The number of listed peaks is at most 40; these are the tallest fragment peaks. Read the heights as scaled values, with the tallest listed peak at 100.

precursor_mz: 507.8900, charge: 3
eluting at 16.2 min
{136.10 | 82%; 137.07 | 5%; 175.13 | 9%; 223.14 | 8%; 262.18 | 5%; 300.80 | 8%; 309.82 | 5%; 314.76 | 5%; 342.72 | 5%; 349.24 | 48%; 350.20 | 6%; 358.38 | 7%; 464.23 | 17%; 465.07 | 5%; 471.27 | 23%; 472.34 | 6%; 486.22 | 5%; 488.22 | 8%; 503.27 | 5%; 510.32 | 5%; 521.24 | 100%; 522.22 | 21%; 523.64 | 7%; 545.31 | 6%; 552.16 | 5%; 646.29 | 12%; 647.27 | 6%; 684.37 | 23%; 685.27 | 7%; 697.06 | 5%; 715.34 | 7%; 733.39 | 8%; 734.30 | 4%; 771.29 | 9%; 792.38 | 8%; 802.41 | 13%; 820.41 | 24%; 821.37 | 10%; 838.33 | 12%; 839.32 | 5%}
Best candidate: EAYRGSSSYGDSSR
Chance of being right: 0.99
Mods: none; Molecular formula: C61H92N20O26; Calculated monoisotopic mass: 1520.6492 Da; Precursor mass error: -0.7 ppm; Backbone bonds with an ion: 8 of 13; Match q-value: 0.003; Residues the ladder does not order: A2-S7
Assigned peaks:
136.10  immonium Y
175.13  y1
262.18  y2
342.72  y6 2+
349.24  y3
350.20  y3 iso1
464.23  y4
465.07  y4 iso1
521.24  y5
522.22  y5 iso1
646.29  b6-H2O
684.37  y6
685.27  y6 iso1
697.06  y13 2+
733.39  b7-H2O
771.29  y7
820.41  b8-H2O
821.37  b8-H2O iso1
838.33  b8
839.32  b8 iso1

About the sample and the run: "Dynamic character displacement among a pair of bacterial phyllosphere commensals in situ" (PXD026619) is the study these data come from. Species listed for the study: Rhizobium sp. Leaf68 and Sphingomonas sp. Leaf257. The protease used was trypsin. The fragmentation method was HCD, and the measurements were made on Orbitrap Fusion. The fragment scans are low resolution (about ±0.5 m/z).